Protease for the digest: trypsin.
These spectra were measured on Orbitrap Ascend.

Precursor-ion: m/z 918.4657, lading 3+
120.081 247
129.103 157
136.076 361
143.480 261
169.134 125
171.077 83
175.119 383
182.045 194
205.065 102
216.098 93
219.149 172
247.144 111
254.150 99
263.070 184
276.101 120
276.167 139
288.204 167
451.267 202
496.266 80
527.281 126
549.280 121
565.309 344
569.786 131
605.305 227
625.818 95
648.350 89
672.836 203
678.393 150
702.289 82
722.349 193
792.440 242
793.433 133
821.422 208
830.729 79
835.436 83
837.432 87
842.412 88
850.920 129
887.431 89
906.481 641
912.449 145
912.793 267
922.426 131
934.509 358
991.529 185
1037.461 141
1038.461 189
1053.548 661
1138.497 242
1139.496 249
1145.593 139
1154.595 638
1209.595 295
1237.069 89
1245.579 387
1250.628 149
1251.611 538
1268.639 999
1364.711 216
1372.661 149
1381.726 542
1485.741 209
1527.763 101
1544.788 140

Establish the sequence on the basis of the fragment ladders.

From precursor m/z 918.4657 and charge 3+, the neutral mass comes to 2752.375 Da.

Stepping through the y ions from the C-terminus, beginning from water plus a proton (19.018):
y1 175.119: +156.101 = R
y2 288.204: +113.085 = L/I
y3 451.267: +163.063 = Y
y4 565.309: +114.042 = N
y5 678.393: +113.084 = L/I
y6 792.440: +114.047 = N
y7 906.481: +114.041 = N
y8 1053.548: +147.067 = F
y9 1154.595: +101.047 = T
y10 1268.639: +114.044 = N
y11 1381.726: +113.087 = L/I
y12 1544.788: +163.062 = Y
Intact peptide (MH+) less the final y ion: 1208.59 = a gap that this step does not resolve

b-ion ladder, read starting at the N-terminus, from a single proton (1.007):
b2 247.144: +246.137 = a gap that could be F + V
b? 722.349: +475.205 = a gap that this step does not resolve
b? 821.422: +99.073 = V
b? 934.509: +113.087 = L/I
b? 991.529: +57.020 = G
b? 1209.595: +218.066 = a gap that could be A + M(+15.99), or M + S
b? 1372.661: +163.066 = Y
b? 1485.741: +113.080 = L/I

The steps fix <246.137><475.205>VLG<218.066>YLNTFNNLNYLR, where a mass stands for residues that they leave open. I and L are not distinguished.

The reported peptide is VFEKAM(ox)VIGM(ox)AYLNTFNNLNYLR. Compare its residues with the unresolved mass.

246.137 = VF (calculated 246.137)
475.205 = EKAM(ox) (calculated 475.210)
218.066 = M(ox)A (calculated 218.073)
Its calculated mass is 2752.372 Da, and the precursor gives 2752.375.

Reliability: firm, 99%
Peak identities:
120.08  imm. F
136.08  imm. Y
175.12  y1
205.07  internal GM(ox)
216.10  internal NT
219.15  a2
247.14  b2
276.10  internal GM(ox)A
288.20  y2
451.27  y3
496.27  b9²⁺
527.28  y8²⁺
565.31  y4
569.79  b10²⁺
605.31  b11²⁺
625.82  y10-H2O²⁺
678.39  y5
722.35  b6
792.44  y6
793.43  a7
821.42  b7
842.41  b15-NH3²⁺
850.92  b15²⁺
906.48  y7
912.79  precursor-NH3³⁺
934.51  b8
991.53  b9
1053.55  y8
1154.60  y9
1209.60  b11
1250.63  y10-H2O
1251.61  y10-NH3
1268.64  y10
1372.66  b12
1381.73  y11
1485.74  b13
1527.76  y12-NH3
1544.79  y12